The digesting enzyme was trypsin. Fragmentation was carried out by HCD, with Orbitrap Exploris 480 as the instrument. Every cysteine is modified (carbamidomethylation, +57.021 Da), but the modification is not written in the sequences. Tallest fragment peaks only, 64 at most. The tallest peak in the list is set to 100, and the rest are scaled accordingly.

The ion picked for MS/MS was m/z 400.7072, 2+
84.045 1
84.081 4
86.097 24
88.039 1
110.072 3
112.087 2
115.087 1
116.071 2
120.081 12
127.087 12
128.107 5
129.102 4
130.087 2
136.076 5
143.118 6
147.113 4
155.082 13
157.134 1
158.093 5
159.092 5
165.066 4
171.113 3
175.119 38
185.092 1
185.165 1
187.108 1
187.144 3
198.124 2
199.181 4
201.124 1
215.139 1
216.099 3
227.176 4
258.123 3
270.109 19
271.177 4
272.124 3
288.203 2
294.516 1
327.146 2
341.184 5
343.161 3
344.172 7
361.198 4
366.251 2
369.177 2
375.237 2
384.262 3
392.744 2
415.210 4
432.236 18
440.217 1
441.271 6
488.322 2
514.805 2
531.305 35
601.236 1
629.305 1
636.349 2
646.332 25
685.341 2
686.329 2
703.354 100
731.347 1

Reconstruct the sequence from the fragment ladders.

The neutral mass is 799.400 Da for the 2+ precursor at m/z 400.7072.

y series, read from the C-terminus, starting from water plus a proton (19.018):
y1 175.119: +156.101 = R
y2 361.198: +186.079 = W
y3 432.236: +71.038 = A
y4 531.305: +99.069 = V
y5 646.332: +115.027 = D
y6 703.354: +57.022 = G
Between the last y ion and the whole peptide (MH+): 97.05 = P

The b series goes from the N-terminus, and its starting value is a proton (1.007):
b2 155.082: +154.075 = perhaps G + P (order unknown)
b3 270.109: +115.027 = D
b4 369.177: +99.068 = V
b5 440.217: +71.040 = A
Remainder from the last b ion to MH+ minus water: 342.18 = perhaps R + W (order unknown)

The matched peptide is PGDVAWR, calculated mass 799.398 Da.

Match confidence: 0.99
Peaks accounted for: 703.354 (y6), 175.119 (y1), 531.305 (y4), 646.332 (y5), 270.109 (b3), 432.236 (y3), 155.082 (b2), 127.087 (a2), 344.172 (y2-NH3), 143.118 (int(VA-CO)), 341.184 (a4), 159.092 (imm(W)), 158.093 (y1-NH3), 361.198 (y2), 415.210 (y3-NH3), 343.161 (int(GDVA)), 272.124 (int(GDV)), 171.113 (int(VA)), 258.123 (int(AW)), 369.177 (b4), 112.087 (imm(R-NH3)), 686.329 (y6-NH3), 685.341 (y6-H2O), 440.217 (b5), 88.039 (imm(D)), 629.305 (y5-NH3)